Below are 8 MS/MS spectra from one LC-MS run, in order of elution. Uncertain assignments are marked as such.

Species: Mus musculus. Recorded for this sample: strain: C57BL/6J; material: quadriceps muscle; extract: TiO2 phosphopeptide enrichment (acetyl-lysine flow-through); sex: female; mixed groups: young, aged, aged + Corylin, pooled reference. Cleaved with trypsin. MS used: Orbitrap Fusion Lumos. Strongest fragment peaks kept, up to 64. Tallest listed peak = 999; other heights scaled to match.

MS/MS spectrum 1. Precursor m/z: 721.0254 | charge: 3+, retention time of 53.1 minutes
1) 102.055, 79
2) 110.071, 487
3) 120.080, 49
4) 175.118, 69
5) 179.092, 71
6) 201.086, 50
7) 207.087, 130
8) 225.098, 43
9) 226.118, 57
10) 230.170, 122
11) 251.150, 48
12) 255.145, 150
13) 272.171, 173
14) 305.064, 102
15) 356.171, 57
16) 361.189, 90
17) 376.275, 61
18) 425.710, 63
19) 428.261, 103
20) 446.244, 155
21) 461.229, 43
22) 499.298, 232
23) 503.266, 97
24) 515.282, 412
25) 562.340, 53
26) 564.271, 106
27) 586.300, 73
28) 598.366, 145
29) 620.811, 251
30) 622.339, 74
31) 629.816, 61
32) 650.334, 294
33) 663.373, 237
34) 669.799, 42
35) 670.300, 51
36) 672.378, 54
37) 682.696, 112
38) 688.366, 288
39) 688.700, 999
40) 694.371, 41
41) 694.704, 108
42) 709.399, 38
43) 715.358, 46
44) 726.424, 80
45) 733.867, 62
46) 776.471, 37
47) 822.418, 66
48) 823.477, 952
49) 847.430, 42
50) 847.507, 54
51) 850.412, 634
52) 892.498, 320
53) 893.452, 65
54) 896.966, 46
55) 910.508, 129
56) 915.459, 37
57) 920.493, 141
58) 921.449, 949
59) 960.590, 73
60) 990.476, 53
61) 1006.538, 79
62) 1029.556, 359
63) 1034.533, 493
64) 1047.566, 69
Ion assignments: 175.118 (y1 +R); 272.171 (y2 +P); 428.261 (y4 +GV); 499.298 (y5 +A); 598.366 (y6 +V); 726.424 (y7 +Q); 823.477 (y8 +P); 990.476 (y9 +S(ph)); 564.271 (y10++ +H); 620.811 (y11++ +I); 446.244 (b2 +(tmt)-TD); 503.266 (b3 +G); 650.334 (b4 +F); 850.412 (b6 +AE); 921.449 (b7 +A); 1034.533 (b8 +I); 586.300 (b9++ +H); 669.799 (b10++ +S(ph)); 255.145 (y2-NH3); 709.399 (y7-NH3); 892.498 (y9-H3PO4); 1029.556 (y10-H3PO4); 515.282 (y10-H3PO4++); 622.339 (a4); 822.418 (a6); 893.452 (a7); 1006.538 (a8); 688.366 (precursor-H3PO4+++); 201.086 (int(AE)); 226.118 (int(PQ)); 251.150 (int(IH)); 305.064 (int(HS(ph))); 102.055 (imm(E)); 110.071 (imm(H)); 120.080 (imm(F)); 230.170 (cleaved tag); 670.300 (b10++ M+1)
First choice: (tmt)-TDGFAEAIHS(ph)PQVAGVPR - 99%
Intensity explained: 72%; Bonds covered: 14 of 17; Order taken from the database: T1-D2, A5-E6, G15-V16

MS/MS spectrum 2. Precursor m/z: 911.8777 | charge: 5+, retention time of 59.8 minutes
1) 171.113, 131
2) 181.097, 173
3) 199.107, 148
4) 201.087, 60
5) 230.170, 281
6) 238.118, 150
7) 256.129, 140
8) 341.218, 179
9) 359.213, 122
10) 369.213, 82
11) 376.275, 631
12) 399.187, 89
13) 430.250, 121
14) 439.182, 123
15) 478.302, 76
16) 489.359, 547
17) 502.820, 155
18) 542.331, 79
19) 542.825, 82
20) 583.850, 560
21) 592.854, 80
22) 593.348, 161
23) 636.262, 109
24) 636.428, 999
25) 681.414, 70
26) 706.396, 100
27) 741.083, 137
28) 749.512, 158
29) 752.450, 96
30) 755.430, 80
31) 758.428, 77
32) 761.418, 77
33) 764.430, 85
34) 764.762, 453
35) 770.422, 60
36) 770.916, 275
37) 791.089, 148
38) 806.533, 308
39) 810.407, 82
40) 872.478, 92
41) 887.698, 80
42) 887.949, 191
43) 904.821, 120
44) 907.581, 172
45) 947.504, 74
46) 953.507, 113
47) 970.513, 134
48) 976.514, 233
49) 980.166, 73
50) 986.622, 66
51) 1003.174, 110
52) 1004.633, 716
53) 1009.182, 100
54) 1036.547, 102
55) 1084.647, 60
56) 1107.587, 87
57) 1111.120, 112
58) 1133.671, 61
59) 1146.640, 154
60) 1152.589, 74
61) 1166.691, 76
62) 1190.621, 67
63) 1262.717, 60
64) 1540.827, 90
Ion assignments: 376.275 (y1 +K(tmt)); 489.359 (y2 +L); 636.428 (y3 +F); 749.512 (y4 +I); 806.533 (y5 +G); 907.581 (y6 +T); 1004.633 (y7 +P); 502.820 (y7++); 1133.671 (y8 +E); 1262.717 (y9 +E); 359.213 (b1 +(tmt)-E); 430.250 (b2 +A); 478.302 (b5++ +PAK(tmt)); 542.331 (b6++ +Q); 810.407 (b10++); 791.089 (b15+++); 986.622 (y7-H2O); 1166.691 (b7-H3PO4); 583.850 (b7-H3PO4++); 761.418 (b10-H3PO4++); 171.113 (int(GI)); 181.097 (int(PT-H2O)); 199.107 (int(PT)); 201.087 (int(EA)); 238.118 (int(PTG-H2O)); 256.129 (int(PTG)); 369.213 (int(PTGI)); 399.187 (int(PTAE)); 439.182 (int(PPED)); 681.414 (int(EPPK(tmt))); 752.450 (int(PPK(tmt)EA)); 230.170 (cleaved tag)
First choice: (tmt)-EAPAK(tmt)QT(ph)PEEPPK(tmt)EAPPEDQSPTAEEPTGIFLK(tmt) - 98%
Intensity explained: 63%; Bonds covered: 15 of 32; Order taken from the database: P3-K5, T7-E10, P11-A15, P16-A24

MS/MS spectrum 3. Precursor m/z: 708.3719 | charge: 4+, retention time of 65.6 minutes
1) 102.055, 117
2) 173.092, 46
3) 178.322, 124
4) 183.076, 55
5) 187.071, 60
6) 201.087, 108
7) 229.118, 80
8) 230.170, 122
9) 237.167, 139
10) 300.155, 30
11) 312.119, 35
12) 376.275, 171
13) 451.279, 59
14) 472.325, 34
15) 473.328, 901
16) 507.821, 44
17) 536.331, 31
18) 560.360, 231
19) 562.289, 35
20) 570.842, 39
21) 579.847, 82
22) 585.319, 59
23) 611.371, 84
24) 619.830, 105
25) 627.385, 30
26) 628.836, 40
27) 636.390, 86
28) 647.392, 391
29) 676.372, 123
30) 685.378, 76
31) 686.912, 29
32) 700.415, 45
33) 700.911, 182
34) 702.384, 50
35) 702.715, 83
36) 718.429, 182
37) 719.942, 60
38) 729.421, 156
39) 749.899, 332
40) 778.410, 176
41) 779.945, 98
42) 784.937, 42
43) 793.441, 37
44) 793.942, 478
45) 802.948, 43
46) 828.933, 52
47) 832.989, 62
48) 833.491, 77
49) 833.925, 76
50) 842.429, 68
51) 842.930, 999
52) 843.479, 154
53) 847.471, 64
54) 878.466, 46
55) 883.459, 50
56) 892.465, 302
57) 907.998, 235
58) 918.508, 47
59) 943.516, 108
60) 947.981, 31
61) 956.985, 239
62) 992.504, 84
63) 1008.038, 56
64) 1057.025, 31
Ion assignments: 376.275 (y1 +K(tmt)); 473.328 (y2 +P); 237.167 (y2++); 560.360 (y3 +S); 647.392 (y4 +S); 718.429 (y5 +A); 847.471 (y6 +E); 918.508 (y7 +A); 585.319 (b7++); 628.836 (b8++ +S); 685.378 (b9++ +L); 749.899 (b10++ +E); 778.410 (b11++ +G); 842.930 (b12++ +E); 892.465 (b13++ +V); 956.985 (b14++ +E); 992.504 (b15++ +A); 1057.025 (b16++ +E); 700.415 (y5-H2O); 451.279 (b5-H3PO4++); 507.821 (b6-H3PO4++); 536.331 (b7-H3PO4++); 579.847 (b8-H3PO4++); 619.830 (b8-H2O++); 636.390 (b9-H3PO4++); 676.372 (b9-H2O++); 700.911 (b10-H3PO4++); 729.421 (b11-H3PO4++); 793.942 (b12-H3PO4++); 833.925 (b12-H2O++); 843.479 (b13-H3PO4++); 883.459 (b13-H2O++); 907.998 (b14-H3PO4++); 947.981 (b14-H2O++); 943.516 (b15-H3PO4++); 1008.038 (b16-H3PO4++); 173.092 (int(EA-CO)); 183.076 (int(EA-H2O)); 187.071 (int(EG)); 201.087 (int(EA)); 229.118 (int(EV)); 300.155 (int(LEG)); 102.055 (imm(E)); 230.170 (cleaved tag)
First choice: (tmt)-S(ph)SK(tmt)ASLGSLEGEVEAEASSPK(tmt) - 45%; or (tmt)-SSK(tmt)AS(ph)LGSLEGEVEAEASSPK(tmt) - 35%; or (tmt)-SS(ph)K(tmt)ASLGSLEGEVEAEASSPK(tmt) - 15%
Too few site-determining ions to place the modification firmly.

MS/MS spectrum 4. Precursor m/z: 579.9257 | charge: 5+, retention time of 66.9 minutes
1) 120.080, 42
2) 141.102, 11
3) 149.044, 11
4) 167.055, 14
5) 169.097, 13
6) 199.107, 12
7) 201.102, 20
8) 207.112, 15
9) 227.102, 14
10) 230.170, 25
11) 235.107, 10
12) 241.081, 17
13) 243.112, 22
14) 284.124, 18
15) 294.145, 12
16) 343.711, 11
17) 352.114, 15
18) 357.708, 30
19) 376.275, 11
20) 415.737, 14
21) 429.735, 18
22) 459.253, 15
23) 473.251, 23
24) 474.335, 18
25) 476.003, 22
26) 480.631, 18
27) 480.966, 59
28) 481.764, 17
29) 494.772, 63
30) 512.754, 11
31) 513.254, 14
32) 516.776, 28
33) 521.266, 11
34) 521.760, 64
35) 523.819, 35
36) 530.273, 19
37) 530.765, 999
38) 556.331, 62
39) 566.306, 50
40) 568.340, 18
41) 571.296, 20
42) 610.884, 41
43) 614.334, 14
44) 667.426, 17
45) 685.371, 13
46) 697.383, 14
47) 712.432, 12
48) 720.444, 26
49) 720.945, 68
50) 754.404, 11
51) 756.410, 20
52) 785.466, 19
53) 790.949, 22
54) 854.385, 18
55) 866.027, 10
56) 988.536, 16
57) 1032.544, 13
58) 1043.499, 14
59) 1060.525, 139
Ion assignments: 376.275 (y1 +K(tmt)); 474.335 (y4++ +TLK(tmt)); 610.884 (y7++ +GTD); 667.426 (y8++ +L); 854.385 (b6); 614.334 (b4-H3PO4); 685.371 (b5-H3PO4); 756.410 (b6-H3PO4); 230.170 (cleaved tag)
First choice: (tmt)-SVS(ph)EAALAQPEGLLGTDTLK(tmt)K(tmt) - 65%; or (tmt)-S(ph)VSEAALAQPEGLLGTDTLK(tmt)K(tmt) - 20%
Too few site-determining ions to place the modification firmly.

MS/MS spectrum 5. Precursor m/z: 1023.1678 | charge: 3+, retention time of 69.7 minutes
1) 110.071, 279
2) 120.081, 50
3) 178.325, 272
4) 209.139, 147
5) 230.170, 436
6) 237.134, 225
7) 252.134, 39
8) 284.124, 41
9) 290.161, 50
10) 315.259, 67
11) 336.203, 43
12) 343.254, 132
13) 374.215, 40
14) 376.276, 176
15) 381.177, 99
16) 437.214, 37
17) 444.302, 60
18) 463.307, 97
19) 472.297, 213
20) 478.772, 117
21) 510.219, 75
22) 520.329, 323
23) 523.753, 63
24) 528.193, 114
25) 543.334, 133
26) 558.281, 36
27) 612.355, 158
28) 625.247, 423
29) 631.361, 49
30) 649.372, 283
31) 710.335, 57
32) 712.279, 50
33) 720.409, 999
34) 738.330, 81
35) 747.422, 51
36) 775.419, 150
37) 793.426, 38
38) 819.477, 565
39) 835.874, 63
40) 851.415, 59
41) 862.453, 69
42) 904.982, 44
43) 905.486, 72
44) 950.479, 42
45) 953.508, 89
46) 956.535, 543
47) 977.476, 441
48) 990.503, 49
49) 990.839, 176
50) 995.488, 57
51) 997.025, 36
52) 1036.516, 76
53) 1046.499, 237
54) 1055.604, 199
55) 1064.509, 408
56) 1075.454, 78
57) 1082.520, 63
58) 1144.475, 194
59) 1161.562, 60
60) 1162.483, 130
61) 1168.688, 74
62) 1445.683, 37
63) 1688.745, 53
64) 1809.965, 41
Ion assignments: 376.276 (y1 +K(tmt)); 463.307 (y2 +S); 520.329 (y3 +G); 649.372 (y4 +E); 720.409 (y5 +A); 819.477 (y6 +V); 956.535 (y7 +H); 478.772 (y7++); 1055.604 (y8 +V); 1168.688 (y9 +L); 904.982 (y15++); 953.508 (y16++ +P); 997.025 (y17++ +S); 343.254 (b1 +(tmt)-L); 472.297 (b2 +E); 543.334 (b3 +A); 710.335 (b4 +S(ph)); 1075.454 (b7 +YSD); 1162.483 (b8 +S); 631.361 (y4-H2O); 612.355 (b4-H3PO4); 775.419 (b5-H3PO4); 862.453 (b6-H3PO4); 977.476 (b7-H3PO4); 1064.509 (b8-H3PO4); 1144.475 (b8-H2O); 1161.562 (b9-H3PO4); 1688.745 (b14-H3PO4); 315.259 (a1); 444.302 (a2); 990.503 (precursor-H3PO4+++); 209.139 (int(VH-CO)); 237.134 (int(VH)); 252.134 (int(PPG)); 284.124 (int(PGE)); 336.203 (int(VHV)); 381.177 (int(PPGE)); 437.214 (int(HVAE)); 510.219 (int(PPGEE)); 528.193 (int(PGEED)); 625.247 (int(PPGEED)); 110.071 (imm(H)); 230.170 (cleaved tag); 905.486 (y15++ M+1)
First choice: (tmt)-LEAS(ph)YSDSPPGEEDLLVHVAEGSK(tmt) - 75%; or (tmt)-LEASYS(ph)DSPPGEEDLLVHVAEGSK(tmt) - 20%
Too few site-determining ions to place the modification firmly.

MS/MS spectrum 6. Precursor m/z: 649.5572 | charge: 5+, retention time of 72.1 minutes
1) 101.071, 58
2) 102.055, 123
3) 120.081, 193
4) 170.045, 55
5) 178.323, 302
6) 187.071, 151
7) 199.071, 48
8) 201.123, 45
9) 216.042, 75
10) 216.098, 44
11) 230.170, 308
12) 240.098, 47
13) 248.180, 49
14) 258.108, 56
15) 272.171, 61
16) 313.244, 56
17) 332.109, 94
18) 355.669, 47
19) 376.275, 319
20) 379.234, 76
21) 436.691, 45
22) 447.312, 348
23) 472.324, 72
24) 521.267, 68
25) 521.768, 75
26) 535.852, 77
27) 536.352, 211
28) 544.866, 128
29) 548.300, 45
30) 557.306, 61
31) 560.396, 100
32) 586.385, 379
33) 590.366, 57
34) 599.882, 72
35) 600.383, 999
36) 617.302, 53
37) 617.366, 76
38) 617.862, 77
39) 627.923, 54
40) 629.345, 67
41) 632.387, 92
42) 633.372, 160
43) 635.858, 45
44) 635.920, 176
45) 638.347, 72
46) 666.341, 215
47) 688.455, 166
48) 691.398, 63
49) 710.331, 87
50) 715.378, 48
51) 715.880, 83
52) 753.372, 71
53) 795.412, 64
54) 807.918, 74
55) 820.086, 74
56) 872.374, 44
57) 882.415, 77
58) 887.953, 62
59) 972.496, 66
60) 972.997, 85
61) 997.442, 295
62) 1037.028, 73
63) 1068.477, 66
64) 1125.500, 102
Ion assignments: 376.275 (y1 +K(tmt)); 447.312 (y2 +A); 560.396 (y3 +L); 688.455 (y5 +GA); 629.345 (b4); 872.374 (b5 +Y(ph)); 715.378 (b8++ +VTK(tmt)); 807.918 (b10++ +GQ); 972.496 (b13++ +TVE); 101.071 (imm(Q)); 102.055 (imm(E)); 216.042 (imm(Y(ph))); 230.170 (cleaved tag); 715.880 (b8++ M+1); 972.997 (b13++ M+1)
First choice: (tmt)-VGNEY(ph)VTK(tmt)GQTVEQVTNAVGALAK(tmt) - 90%
Intensity explained: 26%; Bonds covered: 9 of 23; Order taken from the database: V1-E4, V6-K8, G9-Q10, T11-E13, Q14-V19, G20-A21

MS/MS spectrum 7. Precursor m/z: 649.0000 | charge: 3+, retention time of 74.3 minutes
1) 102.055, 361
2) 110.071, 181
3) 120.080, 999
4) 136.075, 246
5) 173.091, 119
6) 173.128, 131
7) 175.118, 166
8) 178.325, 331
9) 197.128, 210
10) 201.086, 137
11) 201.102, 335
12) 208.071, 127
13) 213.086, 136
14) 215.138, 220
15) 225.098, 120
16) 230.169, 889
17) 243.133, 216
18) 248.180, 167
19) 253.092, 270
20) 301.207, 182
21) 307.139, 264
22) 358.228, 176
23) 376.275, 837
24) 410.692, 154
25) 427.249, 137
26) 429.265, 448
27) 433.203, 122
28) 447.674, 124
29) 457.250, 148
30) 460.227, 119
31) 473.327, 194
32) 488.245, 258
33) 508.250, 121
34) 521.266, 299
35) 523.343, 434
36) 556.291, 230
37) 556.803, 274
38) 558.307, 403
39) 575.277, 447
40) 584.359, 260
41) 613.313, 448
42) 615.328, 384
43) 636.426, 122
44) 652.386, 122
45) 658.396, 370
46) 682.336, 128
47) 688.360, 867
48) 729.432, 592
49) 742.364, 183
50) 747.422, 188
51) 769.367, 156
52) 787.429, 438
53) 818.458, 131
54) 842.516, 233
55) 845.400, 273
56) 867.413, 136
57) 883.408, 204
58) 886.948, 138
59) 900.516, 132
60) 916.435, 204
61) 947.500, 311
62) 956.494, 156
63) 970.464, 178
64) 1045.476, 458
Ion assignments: 175.118 (y1 +R); 488.245 (y4 +PSE); 575.277 (y5 +S); 688.360 (y6 +I); 787.429 (y7 +V); 900.516 (y8 +L); 682.336 (b4); 845.400 (b5 +Y); 916.435 (b6 +A); 1045.476 (b7 +E); 584.359 (b4-H3PO4); 747.422 (b5-H3PO4); 818.458 (b6-H3PO4); 947.500 (b7-H3PO4); 102.055 (imm(E)); 136.075 (imm(Y)); 230.169 (cleaved tag)
First choice: (tmt)-TIS(ph)AYAELVISPSER - 90%; or (tmt)-T(ph)ISAYAELVISPSER - 5%
Too few site-determining ions to place the modification firmly.
Intensity explained: 33%; Bonds covered: 9 of 14; Order taken from the database: T1-A4, P12-E14

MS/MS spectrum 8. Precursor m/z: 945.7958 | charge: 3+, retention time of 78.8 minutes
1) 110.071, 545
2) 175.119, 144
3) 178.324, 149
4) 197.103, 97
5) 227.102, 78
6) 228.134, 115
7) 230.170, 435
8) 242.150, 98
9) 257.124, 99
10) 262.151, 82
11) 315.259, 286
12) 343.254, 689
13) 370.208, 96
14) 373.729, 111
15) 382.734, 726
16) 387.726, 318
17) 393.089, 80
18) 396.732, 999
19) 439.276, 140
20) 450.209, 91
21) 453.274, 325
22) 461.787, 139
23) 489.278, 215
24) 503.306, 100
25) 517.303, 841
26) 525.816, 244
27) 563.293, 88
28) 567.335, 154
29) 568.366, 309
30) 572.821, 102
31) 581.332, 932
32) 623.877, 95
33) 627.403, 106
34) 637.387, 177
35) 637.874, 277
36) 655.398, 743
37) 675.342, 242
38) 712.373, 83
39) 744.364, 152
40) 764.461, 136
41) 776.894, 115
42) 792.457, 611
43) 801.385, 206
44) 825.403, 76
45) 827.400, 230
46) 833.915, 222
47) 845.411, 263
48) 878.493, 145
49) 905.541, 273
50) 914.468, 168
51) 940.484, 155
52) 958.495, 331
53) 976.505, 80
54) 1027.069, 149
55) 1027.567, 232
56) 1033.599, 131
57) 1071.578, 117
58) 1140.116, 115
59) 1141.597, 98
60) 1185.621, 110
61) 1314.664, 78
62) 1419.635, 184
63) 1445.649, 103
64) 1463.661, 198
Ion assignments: 175.119 (y1 +R); 262.151 (y2 +S); 489.278 (y4 +NL); 675.342 (y6 +GE); 343.254 (b1 +(tmt)-I); 568.366 (b3 +PQ); 655.398 (b4 +S); 792.457 (b5 +H); 396.732 (b5++); 905.541 (b6 +I); 453.274 (b6++); 1033.599 (b7 +Q); 517.303 (b7++); 581.332 (b8++ +Q); 637.874 (b9++ +I); 712.373 (b10++ +C(mmts)); 776.894 (b11++ +E); 833.915 (b12++ +N); 744.364 (y7-H3PO4); 845.411 (y8-H3PO4); 958.495 (y9-H3PO4); 1071.578 (y10-H3PO4); 1185.621 (y11-H3PO4); 1314.664 (y12-H3PO4); 1463.661 (y13-H3PO4); 637.387 (b4-H2O); 387.726 (b5-H2O++); 572.821 (b8-NH3++); 825.403 (b12-NH3++); 315.259 (a1); 627.403 (a4); 764.461 (a5); 228.134 (int(NI)); 242.150 (int(IQ)); 257.124 (int(QQ)); 370.208 (int(IQQ)); 393.089 (int(C(mmts)EN)); 450.209 (int(PQSH)); 563.293 (int(PQSHI)); 110.071 (imm(H)); 230.170 (cleaved tag)
First choice: (tmt)-IPQSHIQQIC(mmts)ENILTS(ph)GENLSR - 95%
Intensity explained: 74%; Bonds covered: 15 of 21; Order taken from the database: P2-Q3, I13-S16, G17-E18, N19-L20